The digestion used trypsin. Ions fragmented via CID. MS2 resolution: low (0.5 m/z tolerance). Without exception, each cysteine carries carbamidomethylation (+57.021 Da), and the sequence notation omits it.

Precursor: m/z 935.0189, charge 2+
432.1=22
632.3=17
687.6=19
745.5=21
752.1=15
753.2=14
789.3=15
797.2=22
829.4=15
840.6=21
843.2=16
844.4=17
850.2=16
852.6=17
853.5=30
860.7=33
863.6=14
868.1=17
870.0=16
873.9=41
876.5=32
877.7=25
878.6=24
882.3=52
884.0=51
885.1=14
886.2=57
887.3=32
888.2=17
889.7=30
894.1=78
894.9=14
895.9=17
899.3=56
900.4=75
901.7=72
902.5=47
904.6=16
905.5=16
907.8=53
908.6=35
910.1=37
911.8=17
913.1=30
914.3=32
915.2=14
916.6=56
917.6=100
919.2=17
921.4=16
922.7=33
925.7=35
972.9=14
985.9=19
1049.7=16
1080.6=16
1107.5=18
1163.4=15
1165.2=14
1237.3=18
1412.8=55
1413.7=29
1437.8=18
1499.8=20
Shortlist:
* LGGAASPSELVAALSLPTSK (90%)
PTMs: none
Elemental formula: C82H141N21O28
Monoisotopic mass: 1868.0255 Da
Precursor error: -1.2 ppm
Measured neutral mass: 1868.023 Da
Residues the ladder does not order: L1-G2, G3-A5, P7-A13, S15-L16, P17-K20
Identified fragments: {"432.1": "y4", "632.3": "y6", "745.5": "y7", "850.2": "y18^2+", "925.7": "parent-H2O^2+", "1412.8": "y14", "1413.7": "y14 isotope", "1437.8": "b16", "1499.8": "y15"}